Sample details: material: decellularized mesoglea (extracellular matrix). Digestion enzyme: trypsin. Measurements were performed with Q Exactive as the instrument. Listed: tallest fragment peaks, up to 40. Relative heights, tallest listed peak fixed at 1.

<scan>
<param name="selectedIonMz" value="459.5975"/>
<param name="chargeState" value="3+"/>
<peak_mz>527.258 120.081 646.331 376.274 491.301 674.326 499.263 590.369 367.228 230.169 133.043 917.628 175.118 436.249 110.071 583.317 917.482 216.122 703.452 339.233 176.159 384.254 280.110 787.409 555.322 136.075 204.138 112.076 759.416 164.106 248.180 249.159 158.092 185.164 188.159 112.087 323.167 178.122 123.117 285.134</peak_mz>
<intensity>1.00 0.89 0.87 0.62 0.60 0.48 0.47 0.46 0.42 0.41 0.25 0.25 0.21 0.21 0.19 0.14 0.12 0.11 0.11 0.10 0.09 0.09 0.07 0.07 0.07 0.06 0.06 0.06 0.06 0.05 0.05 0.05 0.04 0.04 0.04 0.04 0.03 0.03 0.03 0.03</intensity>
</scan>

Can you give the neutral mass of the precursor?
With 1.00728 as the proton mass, (m/z − 1.00728) × 3 = 1375.771 Da.

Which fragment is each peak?
376.274 (y(1) +K(tmt)), 491.301 (y(2) +D), 590.369 (y(3) +V), 703.452 (y(4) +L), 367.228 (b(1) +(tmt)-H), 527.258 (b(2) +C(cam)), 674.326 (b(3) +F), 787.409 (b(4) +L), 339.233 (a(1)), 499.263 (a(2)), 646.331 (a(3)), 759.416 (a(4)), 110.071 (H immonium), 120.081 (F immonium), 133.043 (C(cam) immonium), 230.169 (intact tag)

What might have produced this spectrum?
  (tmt)-HC(cam)FLVDK(tmt) (confidence 99%)

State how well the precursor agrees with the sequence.
theoretical_mz=459.5969; error=+1.4 ppm.

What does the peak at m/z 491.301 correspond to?
mz=491.301; ion=y(2); description=the last 2 residues (DK), charge 1+

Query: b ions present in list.
b1, b2, b3 and b4.